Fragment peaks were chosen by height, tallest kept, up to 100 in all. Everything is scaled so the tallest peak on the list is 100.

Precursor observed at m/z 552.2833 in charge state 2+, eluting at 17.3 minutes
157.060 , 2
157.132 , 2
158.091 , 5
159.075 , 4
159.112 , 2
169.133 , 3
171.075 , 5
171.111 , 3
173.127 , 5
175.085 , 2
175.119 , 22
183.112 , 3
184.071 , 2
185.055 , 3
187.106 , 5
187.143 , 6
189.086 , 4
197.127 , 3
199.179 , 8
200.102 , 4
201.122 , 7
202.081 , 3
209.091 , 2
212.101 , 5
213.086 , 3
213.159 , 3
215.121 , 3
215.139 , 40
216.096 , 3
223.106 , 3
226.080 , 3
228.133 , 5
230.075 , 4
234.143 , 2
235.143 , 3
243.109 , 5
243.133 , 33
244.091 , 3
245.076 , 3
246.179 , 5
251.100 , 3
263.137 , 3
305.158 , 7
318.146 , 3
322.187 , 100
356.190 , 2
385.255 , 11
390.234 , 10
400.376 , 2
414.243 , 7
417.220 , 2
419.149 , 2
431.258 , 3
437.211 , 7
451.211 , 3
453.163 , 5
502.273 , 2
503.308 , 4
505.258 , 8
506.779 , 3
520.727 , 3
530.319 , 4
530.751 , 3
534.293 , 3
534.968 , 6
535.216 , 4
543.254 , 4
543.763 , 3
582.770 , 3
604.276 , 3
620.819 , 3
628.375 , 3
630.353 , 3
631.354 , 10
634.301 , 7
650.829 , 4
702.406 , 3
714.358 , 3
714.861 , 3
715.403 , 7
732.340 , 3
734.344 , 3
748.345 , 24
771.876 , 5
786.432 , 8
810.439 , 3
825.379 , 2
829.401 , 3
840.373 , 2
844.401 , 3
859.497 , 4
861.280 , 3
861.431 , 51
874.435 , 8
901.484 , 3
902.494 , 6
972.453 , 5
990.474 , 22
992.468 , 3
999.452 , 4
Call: IELNEDGSVK
Posterior probability: 99%
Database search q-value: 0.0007 | Precursor neutral mass: 1102.552 Da | Residues the ladder does not order: G7-S8, V9-K10
What each peak is: a2 = 215.14, b2 = 243.13, y2 = 246.18, y4 = 390.23, y5 = 505.26, prec-17^2 = 543.76, y6 = 634.30, y7 = 748.35, b8-18 = 840.37, y8-17 = 844.40, y8 = 861.43, y9-18 = 972.45, y9 = 990.47

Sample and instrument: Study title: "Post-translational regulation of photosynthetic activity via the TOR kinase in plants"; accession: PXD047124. Biological source: Nicotiana benthamiana. For digestion, trypsin was used. Peptides were fragmented with HCD and the spectra were recorded on Q Exactive.